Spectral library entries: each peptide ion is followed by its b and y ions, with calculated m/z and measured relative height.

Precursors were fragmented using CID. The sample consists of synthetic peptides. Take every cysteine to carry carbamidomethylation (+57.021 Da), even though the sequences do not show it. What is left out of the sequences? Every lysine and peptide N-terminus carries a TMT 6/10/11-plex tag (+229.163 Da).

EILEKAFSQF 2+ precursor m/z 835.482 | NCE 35
peak 359.213 11 <b_1>
peak 472.297 8 <b_2>
peak 528.245 2 <y_4>
peak 536.344 16 <b_5++>
peak 571.863 20 <b_6++>
peak 585.381 8 <b_3>
peak 645.397 38 <b_7++>
peak 688.913 30 <b_8++>
peak 714.424 13 <b_4>
peak 752.942 100 <b_9++>
peak 956.540 13 <y_6>
peak 1071.681 4 <b_5>
peak 1085.583 9 <y_7>
peak 1142.719 4 <b_6>
peak 1198.667 11 <y_8>
peak 1289.787 3 <b_7>
peak 1311.751 9 <y_9>
peak 1376.819 2 <b_8>

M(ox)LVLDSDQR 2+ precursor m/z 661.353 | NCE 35
peak 303.178 100 <y_2>
peak 505.237 45 <y_4>
peak 589.358 5 <b_3>
peak 817.469 41 <b_5>
peak 945.500 5 <y_8>
peak 1019.528 82 <b_7>

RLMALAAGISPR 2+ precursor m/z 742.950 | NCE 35
peak 272.172 9 <y_2>
peak 300.677 2 <y_6++>
peak 359.204 6 <y_3>
peak 386.271 25 <b_1>
peak 428.256 2 <y_9++>
peak 443.281 5 <b_6++>
peak 472.288 6 <y_4>
peak 478.799 6 <b_7++>
peak 493.776 3 <y_10++>
peak 499.355 6 <b_2>
peak 507.310 35 <b_8++>
peak 529.309 14 <y_5>
peak 550.318 8 <y_11++>
peak 563.852 17 <b_9++>
peak 600.346 12 <y_6>
peak 607.368 29 <b_10++>
peak 630.396 9 <b_3>
peak 655.894 31 <b_11++>
peak 671.383 17 <y_7>
peak 701.433 9 <b_4>
peak 784.468 11 <y_8>
peak 814.517 11 <b_5>
peak 855.505 20 <y_9>
peak 885.554 14 <b_6>
peak 956.591 15 <b_7>
peak 986.545 32 <y_10>
peak 1013.613 26 <b_8>
peak 1099.629 100 <y_11>
peak 1126.697 32 <b_9>
peak 1213.729 38 <b_10>
peak 1310.782 22 <b_11>

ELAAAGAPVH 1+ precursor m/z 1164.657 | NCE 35
peak 352.198 1 <y_3>
peak 359.213 3 <b_1>
peak 472.297 7 <b_2>
peak 543.334 14 <b_3>
peak 551.294 2 <y_6>
peak 614.371 23 <b_4>
peak 622.331 3 <y_7>
peak 685.408 26 <b_5>
peak 693.368 2 <y_8>
peak 742.430 53 <b_6>
peak 806.452 4 <y_9>
peak 813.467 100 <b_7>
peak 910.520 6 <b_8>
peak 1009.588 40 <b_9>

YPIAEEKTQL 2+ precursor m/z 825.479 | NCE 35
peak 393.234 43 <b_1>
peak 490.286 3 <b_2>
peak 603.370 8 <b_3>
peak 629.366 6 <y_9++>
peak 645.379 14 <b_7++>
peak 674.407 13 <b_4>
peak 695.903 30 <b_8++>
peak 718.466 13 <y_4>
peak 759.932 99 <b_9++>
peak 803.450 16 <b_5>
peak 847.509 11 <y_5>
peak 932.493 8 <b_6>
peak 976.551 10 <y_6>
peak 1047.588 17 <y_7>
peak 1160.672 4 <y_8>
peak 1257.725 100 <y_9>
peak 1289.751 1 <b_7>
peak 1390.798 1 <b_8>

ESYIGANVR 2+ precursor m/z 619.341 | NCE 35
peak 175.119 4 <y_1>
peak 230.137 25 <y_4++>
peak 274.187 6 <y_2>
peak 359.213 44 <b_1>
peak 388.230 4 <y_3>
peak 446.245 26 <b_2>
peak 459.267 6 <y_4>
peak 516.289 37 <y_5>
peak 609.308 44 <b_3>
peak 629.373 24 <y_6>
peak 722.392 75 <b_4>
peak 779.414 50 <b_5>
peak 792.436 31 <y_7>
peak 850.451 51 <b_6>
peak 879.468 100 <y_8>
peak 964.494 77 <b_7>
peak 1063.562 38 <b_8>

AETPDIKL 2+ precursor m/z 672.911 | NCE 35
peak 301.207 14 <b_1>
peak 359.239 5 <y_4++>
peak 430.250 40 <b_2>
peak 458.289 1 <y_6++>
peak 489.360 17 <y_2>
peak 522.811 5 <y_7++>
peak 531.298 31 <b_3>
peak 602.444 100 <y_3>
peak 607.363 50 <b_7++>
peak 628.350 5 <b_4>
peak 717.471 4 <y_4>
peak 743.377 91 <b_5>
peak 814.524 41 <y_5>
peak 856.461 8 <b_6>
peak 915.571 28 <y_6>
peak 1044.614 11 <y_7>

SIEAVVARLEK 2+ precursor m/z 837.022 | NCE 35
peak 317.202 21 <b_1>
peak 376.276 62 <y_1>
peak 430.286 25 <b_2>
peak 472.808 3 <y_6++>
peak 505.318 15 <y_2>
peak 522.342 3 <y_7++>
peak 528.324 18 <b_8++>
peak 557.861 69 <y_8++>
peak 559.329 59 <b_3>
peak 584.866 5 <b_9++>
peak 618.402 33 <y_3>
peak 622.382 3 <y_9++>
peak 630.366 52 <b_4>
peak 649.388 56 <b_10++>
peak 678.924 11 <y_10++>
peak 729.434 69 <b_5>
peak 774.503 25 <y_4>
peak 828.503 100 <b_6>
peak 845.541 25 <y_5>
peak 899.540 21 <b_7>
peak 944.609 43 <y_6>
peak 1043.677 30 <y_7>
peak 1055.641 21 <b_8>
peak 1114.715 64 <y_8>
peak 1168.725 7 <b_9>
peak 1243.757 39 <y_9>
peak 1297.768 54 <b_10>
peak 1356.841 18 <y_10>

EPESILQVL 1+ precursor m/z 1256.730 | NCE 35
peak 359.213 11 <b_1>
peak 456.266 4 <b_2>
peak 472.313 4 <y_4>
peak 585.397 30 <y_5>
peak 672.429 33 <y_6>
peak 785.424 74 <b_5>
peak 898.508 78 <b_6>
peak 1026.567 96 <b_7>
peak 1125.635 100 <b_8>

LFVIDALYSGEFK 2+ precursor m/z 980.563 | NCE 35
peak 343.254 13 <b_1>
peak 376.276 11 <y_1>
peak 490.323 32 <b_2>
peak 523.344 23 <y_2>
peak 589.391 42 <b_3>
peak 652.387 5 <y_3>
peak 702.475 18 <b_4>
peak 709.408 21 <y_4>
peak 796.440 38 <y_5>
peak 817.502 100 <b_5>
peak 888.539 38 <b_6>
peak 959.504 36 <y_6>
peak 1001.623 24 <b_7>
peak 1072.588 23 <y_7>
peak 1143.625 85 <y_8>
peak 1164.687 19 <b_8>
peak 1251.719 13 <b_9>
peak 1258.652 36 <y_9>
peak 1308.740 1 <b_10>
peak 1371.736 26 <y_10>
peak 1437.783 7 <b_11>
peak 1470.804 15 <y_11>
peak 1584.851 4 <b_12>
peak 1617.873 17 <y_12>

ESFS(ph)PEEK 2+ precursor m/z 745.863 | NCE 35
peak 359.213 10 <b_1>
peak 366.210 2 <y_4++>
peak 376.276 27 <y_1>
peak 446.245 8 <b_2>
peak 505.318 19 <y_2>
peak 523.244 3 <y_6++>
peak 566.760 2 <y_7++>
peak 593.313 10 <b_3>
peak 634.361 4 <y_3>
peak 731.414 100 <y_4>
peak 760.312 3 <b_4>
peak 898.412 3 <y_5>
peak 986.407 6 <b_6>
peak 1045.480 2 <y_6>
peak 1115.450 8 <b_7>
peak 1132.512 4 <y_7>